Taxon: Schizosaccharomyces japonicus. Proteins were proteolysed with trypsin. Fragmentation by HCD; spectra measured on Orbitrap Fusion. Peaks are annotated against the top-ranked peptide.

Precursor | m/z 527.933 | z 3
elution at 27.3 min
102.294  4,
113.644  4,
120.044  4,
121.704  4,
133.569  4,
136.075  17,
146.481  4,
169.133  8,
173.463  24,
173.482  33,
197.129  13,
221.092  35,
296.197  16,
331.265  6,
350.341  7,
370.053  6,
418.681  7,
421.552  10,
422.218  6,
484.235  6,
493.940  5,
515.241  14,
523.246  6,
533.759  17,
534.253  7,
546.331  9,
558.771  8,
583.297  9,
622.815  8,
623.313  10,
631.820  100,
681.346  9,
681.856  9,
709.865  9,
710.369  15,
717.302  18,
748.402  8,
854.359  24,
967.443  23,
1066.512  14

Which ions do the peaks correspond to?
- 515.241: y4
- 717.302: y6 +SD
- 854.359: y7 +H
- 967.443: y8 +L
- 1066.512: y9 +V
- 533.759: y9++
- 583.297: y10++ +V
- 631.820: y11++ +P
- 421.552: y11+++
- 709.865: y13++ +GV
- 221.092: b2 +YG
- 418.681: y7-H2O++
- 622.815: y11-H2O++
- 169.133: VP-CO internal
- 197.129: VP internal
- 296.197: VPV internal
- 136.075: immonium Y
- 623.313: y11-H2O++ isotope
- 710.369: y13++ isotope

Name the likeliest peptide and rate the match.
YGVPVVLHSDHC[Carbamidomethyl]AK - 0.99